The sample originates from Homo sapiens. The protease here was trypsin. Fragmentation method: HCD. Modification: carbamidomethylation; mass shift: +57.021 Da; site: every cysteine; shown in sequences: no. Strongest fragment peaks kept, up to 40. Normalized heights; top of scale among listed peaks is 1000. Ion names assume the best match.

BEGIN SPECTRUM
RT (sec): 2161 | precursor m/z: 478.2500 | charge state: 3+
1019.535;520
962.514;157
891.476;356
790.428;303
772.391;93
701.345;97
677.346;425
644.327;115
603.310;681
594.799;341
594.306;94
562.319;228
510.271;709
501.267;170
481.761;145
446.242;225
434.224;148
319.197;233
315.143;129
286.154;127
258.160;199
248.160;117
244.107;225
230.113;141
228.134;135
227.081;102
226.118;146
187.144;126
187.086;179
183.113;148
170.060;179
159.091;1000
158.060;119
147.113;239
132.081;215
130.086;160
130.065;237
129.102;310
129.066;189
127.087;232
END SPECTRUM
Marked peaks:
Imm-W	159.091
y10^2	510.271
y11^2	603.310
y10	1019.535
y6	677.346
y8	891.476
y11-NH3^2	594.799
y1-H2O	129.102
y7	790.428
y1	147.113
y3	319.197
y5	562.319
y8^2	446.242
internal WG	244.107
internal VW-CO	258.160
b2	129.066
y10-H2O^2	501.267
y1-NH3	130.086
y9	962.514
y4	434.224
y9^2	481.761
internal GAT	230.113
b3	228.134
internal WGA	315.143
internal VW	286.154
y2	248.160
y12-NH3^2	644.327
y11-H2O^2	594.306
ID: GAVWGATLN(deam)KDATK (prob. 99%)
Molecular formula: C63H101N17O21; Theoretical neutral mass: 1431.7358 Da; Precursor mass error: -5.3 ppm; Share of listed intensity explained: 81%; Protein's organism: Homo sapiens